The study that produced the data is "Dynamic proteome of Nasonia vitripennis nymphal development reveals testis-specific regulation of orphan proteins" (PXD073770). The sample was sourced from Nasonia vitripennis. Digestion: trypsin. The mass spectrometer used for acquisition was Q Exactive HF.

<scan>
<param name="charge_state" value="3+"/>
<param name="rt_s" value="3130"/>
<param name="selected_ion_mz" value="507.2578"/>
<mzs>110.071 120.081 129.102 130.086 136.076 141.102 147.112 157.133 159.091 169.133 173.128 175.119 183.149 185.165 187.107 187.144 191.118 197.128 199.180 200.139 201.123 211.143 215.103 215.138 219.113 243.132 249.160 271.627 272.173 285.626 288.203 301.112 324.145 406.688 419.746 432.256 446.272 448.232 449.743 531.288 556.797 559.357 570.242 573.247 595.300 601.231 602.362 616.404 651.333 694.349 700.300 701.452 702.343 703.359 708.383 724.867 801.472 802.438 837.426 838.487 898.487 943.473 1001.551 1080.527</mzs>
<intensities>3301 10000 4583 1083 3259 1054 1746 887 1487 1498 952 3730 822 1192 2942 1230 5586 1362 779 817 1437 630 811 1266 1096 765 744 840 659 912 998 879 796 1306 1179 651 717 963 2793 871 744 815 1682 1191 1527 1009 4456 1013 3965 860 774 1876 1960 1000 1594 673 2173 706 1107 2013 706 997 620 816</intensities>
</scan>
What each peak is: H immonium 110.071, F immonium 120.081, Y immonium 136.076, y1 175.119, LT-CO internal 187.144, a2 191.118, LT-H2O internal 197.128, LT internal 215.138, b2 219.113, GDQ internal 301.112, y8²⁺ 419.746, y4 432.256, y10-NH3²⁺ 556.797, y6 602.362, y12²⁺ 651.333, y13²⁺ 724.867, y8 838.487, y9 1001.551
Top hit: AFGDQYHVGLTGVR 99%
PTMs: none
Theoretical neutral mass: 1518.7579 Da
Mass error: -4.2 ppm
Cleavages seen: 7 of 13
From protein: 15-hydroxyprostaglandin dehydrogenase [NAD(+)] (100122548, A0A7M7H9I1)
Taxon: Nasonia vitripennis
Measured neutral mass: 1518.752 Da
Stretches of unproven order: G3-Q5, H7-V8, G9-L10, T11-V13